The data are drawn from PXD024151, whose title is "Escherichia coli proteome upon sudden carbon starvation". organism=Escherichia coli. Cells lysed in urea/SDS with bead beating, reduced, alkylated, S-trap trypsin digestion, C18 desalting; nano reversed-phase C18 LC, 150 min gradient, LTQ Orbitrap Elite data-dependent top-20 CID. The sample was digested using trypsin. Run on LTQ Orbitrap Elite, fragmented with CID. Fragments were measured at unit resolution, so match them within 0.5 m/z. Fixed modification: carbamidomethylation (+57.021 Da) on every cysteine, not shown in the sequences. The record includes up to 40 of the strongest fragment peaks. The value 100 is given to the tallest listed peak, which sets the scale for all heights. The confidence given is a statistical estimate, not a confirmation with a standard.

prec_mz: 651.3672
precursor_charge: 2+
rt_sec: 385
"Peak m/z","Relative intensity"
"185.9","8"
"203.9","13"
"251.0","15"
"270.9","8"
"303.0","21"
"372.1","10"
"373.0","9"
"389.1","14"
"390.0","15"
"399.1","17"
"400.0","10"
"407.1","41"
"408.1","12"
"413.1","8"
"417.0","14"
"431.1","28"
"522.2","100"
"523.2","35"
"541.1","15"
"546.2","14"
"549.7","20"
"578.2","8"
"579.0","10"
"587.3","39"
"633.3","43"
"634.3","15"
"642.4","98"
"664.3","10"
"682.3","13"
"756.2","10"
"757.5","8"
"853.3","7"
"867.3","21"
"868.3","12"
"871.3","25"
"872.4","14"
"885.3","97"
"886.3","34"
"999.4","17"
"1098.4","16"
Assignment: SGSGKPNKDKVGK (secure, 99%)
Mods: none
Elemental formula: C54H96N18O19
Calculated monoisotopic mass: 1300.7099 Da
Bond coverage: 6 of 12
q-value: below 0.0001
Protein match: Large ribosomal subunit protein uL11 (rplK, P0A7J9)
Species: Escherichia coli
Neutral mass: 1300.720 Da
Peaks accounted for: y2-H2O+ at 185.9, y2+ or a3+ at 203.9, b4-H2O+ at 270.9, y3+ at 303.0, a5+ at 389.1, b5-H2O+ at 399.1, y4-H2O+ at 413.1, b5+ at 417.0, y4+ at 431.1, y5+ at 546.2, b11++ at 549.7, b12++ at 578.2, p-H2O++ at 642.4, b8+ at 756.2, b9-H2O+ at 853.3, y8-H2O+ at 867.3, b9+ at 871.3, b9+ iso1 at 872.4, y8+ at 885.3, y8+ iso1 at 886.3, b10+ at 999.4, b11+ at 1098.4